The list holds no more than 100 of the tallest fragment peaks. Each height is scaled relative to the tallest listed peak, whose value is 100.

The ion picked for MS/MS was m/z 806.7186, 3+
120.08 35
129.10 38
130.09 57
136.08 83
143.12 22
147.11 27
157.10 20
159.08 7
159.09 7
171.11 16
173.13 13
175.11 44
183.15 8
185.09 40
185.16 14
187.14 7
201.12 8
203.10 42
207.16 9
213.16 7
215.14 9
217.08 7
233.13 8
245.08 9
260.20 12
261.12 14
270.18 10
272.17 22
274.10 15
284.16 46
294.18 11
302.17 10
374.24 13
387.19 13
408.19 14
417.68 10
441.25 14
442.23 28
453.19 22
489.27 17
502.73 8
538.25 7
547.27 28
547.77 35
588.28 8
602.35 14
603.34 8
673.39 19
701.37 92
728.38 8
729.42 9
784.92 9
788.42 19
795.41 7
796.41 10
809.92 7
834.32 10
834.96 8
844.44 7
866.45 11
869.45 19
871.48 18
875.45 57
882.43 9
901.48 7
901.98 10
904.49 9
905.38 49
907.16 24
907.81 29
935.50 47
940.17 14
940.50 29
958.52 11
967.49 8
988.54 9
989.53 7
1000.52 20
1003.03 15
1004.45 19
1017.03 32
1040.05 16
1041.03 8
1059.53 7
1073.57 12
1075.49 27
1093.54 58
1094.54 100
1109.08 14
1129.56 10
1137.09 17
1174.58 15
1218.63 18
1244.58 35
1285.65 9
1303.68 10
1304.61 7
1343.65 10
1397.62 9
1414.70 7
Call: C(+57.02)KGLEMDAVAVN(+0.98)EEGIPYFFK [98%]
Mods: carbamidomethylation on C1 and deamidation on N12 | Elemental formula: C109H164N24O34S2 | Theoretical neutral mass: 2417.1283 Da | Error: +2.3 ppm | Backbone bonds with an ion: 13 of 20 | Order not shown by the fragments: C1-E5, M6-D7, G15-I16, P17-Y18
Peaks accounted for: 120.08 = Imm-F, 129.10 = y1-18, 130.09 = y1-17, 136.08 = Imm-Y, 147.11 = y1, 270.18 = int(VAV), 294.18 = y2, 408.19 = int(PYF), 417.68 = b7^2+, 441.25 = y3, 453.19 = b8^2+, 502.73 = b9^2+, 538.25 = b10^2+, 588.28 = b5, 701.37 = y5, 871.48 = y7, 905.38 = b8, 1000.52 = y8, 1004.45 = b9, 1075.49 = b10, 1129.56 = y9, 1174.58 = b11, 1244.58 = y10, 1343.65 = y11, 1414.70 = y12

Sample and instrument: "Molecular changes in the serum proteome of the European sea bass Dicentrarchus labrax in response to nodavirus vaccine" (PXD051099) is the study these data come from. Species of origin: Dicentrarchus labrax. Serum proteins run briefly into SDS-PAGE, excised as a single band, trypsin digested; peptides separated by reverse-phase nanoLC (Vanquish Neo) and analysed label-free on an Orbitrap Exploris 480. Recorded for this sample: material: blood serum. Digestion enzyme: trypsin. Instrument = Orbitrap Exploris 480.